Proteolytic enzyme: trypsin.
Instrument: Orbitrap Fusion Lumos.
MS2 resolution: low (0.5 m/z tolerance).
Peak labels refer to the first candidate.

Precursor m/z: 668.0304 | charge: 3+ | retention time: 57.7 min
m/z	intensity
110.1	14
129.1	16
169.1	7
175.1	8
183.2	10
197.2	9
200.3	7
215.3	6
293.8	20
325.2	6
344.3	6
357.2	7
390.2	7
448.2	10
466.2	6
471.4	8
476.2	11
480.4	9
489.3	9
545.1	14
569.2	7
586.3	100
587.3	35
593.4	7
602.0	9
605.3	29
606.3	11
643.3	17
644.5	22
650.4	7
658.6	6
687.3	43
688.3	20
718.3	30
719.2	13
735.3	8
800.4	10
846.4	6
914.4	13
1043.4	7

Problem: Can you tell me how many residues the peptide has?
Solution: The peptide has 17 residues.

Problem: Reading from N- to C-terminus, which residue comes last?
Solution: Arginine, R.

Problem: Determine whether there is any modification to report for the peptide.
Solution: Yes. Modification entry: cyclisation to pyroglutamate on the N-terminus.

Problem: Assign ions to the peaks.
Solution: y1 175.1, y3 390.2, y4 489.3, y5 586.3, y5²⁺ 293.8, y6 687.3, y6²⁺ 344.3, y7 800.4, y9 1043.4, y11²⁺ 643.3, b4 476.2, b5 605.3, b6 718.3, b7 846.4, b8²⁺ 480.4, b9²⁺ 545.1, b10²⁺ 602.0, b11²⁺ 658.6, y5-NH3 569.2, b8-H2O²⁺ 471.4, a2 183.2, a4 448.2, y8 or b16²⁺ 914.4, H immonium 110.1, y5 13C 587.3, b5 13C 606.3, y6 13C 688.3, b6 13C 719.2

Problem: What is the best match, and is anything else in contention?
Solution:
1. [Gln->pyro-Glu]-QVQHELKLENITPVQSR, 99%

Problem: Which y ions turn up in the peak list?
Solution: y1, y3, y4, y5, y6, y7, y9 and y11.

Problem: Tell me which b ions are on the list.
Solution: b4, b5, b6, b7, b8, b9, b10 and b11.

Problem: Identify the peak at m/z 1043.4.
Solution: m/z: 1043.4 | Ion: y9 | Description: the last 9 residues (ENITPVQSR), charge 1+